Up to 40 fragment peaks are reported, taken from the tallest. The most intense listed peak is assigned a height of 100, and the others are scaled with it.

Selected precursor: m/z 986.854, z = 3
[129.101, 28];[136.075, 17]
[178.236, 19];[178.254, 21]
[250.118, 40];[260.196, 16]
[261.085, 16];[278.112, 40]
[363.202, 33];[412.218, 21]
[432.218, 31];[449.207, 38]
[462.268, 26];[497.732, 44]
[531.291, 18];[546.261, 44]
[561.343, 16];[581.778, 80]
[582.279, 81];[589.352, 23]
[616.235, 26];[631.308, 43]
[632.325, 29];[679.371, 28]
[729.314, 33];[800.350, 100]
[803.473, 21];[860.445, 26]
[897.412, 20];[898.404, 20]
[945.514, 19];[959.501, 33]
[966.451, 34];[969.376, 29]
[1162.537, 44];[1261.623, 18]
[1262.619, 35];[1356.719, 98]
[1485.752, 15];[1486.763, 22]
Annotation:
* 260.20 = y(2)
* 589.35 = y(5)
* 945.51 = y(8)
* 1356.72 = y(12)
* 1485.75 = y(13)
* 616.24 = b(5)
* 729.31 = b(6)
* 800.35 = b(7)
* 897.41 = b(8)
* 449.21 = b(8)^2
* 497.73 = b(9)^2
* 546.26 = b(10)^2
* 1162.54 = b(11)
* 581.78 = b(11)^2
* 1261.62 = b(12)
* 631.31 = b(12)^2
* 129.10 = y(1)-18
* 363.20 = internal-APPP
* 412.22 = internal-PTNV
* 462.27 = internal-PPPAV
* 582.28 = b(11)^2 13C
* 1486.76 = y(13) 13C
ID: DESHFIAPPPAVVLEPTNVEQVSEILK, probability 99%
Monoisotopic mass: 2957.5386 Da | Matched intensity: 65% | Cleavages seen: 13 of 26 | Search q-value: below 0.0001 | Source protein: D-lactate dehydrogenase (cytochrome) (CELE_F32D8.12, Q8I4K2) | Position in protein: 43-69 | Taxon: Caenorhabditis elegans

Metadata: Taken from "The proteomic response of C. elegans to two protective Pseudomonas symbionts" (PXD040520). Sample species: Caenorhabditis elegans. The sample: material: whole body; genotype: wild type; treatment: Escherichia coli OP50 (control); time: 12 h post L4 (young adult); medium: peptone-free medium plates. Digest: trypsin. Fragmentation by HCD; spectra measured on Orbitrap Fusion Lumos.